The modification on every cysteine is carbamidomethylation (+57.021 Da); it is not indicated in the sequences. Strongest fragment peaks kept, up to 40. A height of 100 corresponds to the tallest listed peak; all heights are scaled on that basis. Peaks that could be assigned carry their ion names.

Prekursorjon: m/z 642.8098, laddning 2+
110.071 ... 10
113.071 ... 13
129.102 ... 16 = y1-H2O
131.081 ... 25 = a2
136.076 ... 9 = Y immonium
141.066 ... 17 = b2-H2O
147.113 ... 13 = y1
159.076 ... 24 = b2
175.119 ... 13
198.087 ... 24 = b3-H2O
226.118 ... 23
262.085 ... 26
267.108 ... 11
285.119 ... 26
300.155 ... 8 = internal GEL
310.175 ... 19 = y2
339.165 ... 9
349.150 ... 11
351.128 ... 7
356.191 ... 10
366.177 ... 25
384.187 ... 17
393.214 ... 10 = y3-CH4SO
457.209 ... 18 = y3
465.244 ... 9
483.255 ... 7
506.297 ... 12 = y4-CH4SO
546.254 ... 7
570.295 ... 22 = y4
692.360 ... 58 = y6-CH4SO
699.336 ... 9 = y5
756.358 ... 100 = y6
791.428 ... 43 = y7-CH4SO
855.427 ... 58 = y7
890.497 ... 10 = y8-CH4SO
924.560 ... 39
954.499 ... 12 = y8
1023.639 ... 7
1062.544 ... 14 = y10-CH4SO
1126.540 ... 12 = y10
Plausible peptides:
1) GTGS[Formyl]VVGELM[Oxidation]YK - fairly confident, 85%
PTMs: formylation on S4 and oxidation on M10 | Monoisotopic mass: 1283.6068 Da | Precursor error: -1.3 ppm | Bonds covered: 9 of 11 | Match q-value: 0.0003 | Species: Mus musculus | Observed mass: 1283.605 Da

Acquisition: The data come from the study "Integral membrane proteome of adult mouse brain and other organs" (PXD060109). The material is from Mus musculus. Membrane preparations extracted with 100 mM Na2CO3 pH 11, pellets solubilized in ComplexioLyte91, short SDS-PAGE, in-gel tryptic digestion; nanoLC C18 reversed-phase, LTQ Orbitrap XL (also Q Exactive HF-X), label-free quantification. The sample: genotype: wild type; material: heart; extract: integral membrane fraction (carbonate-extracted); time: adult. The protein sample was treated with trypsin for digestion.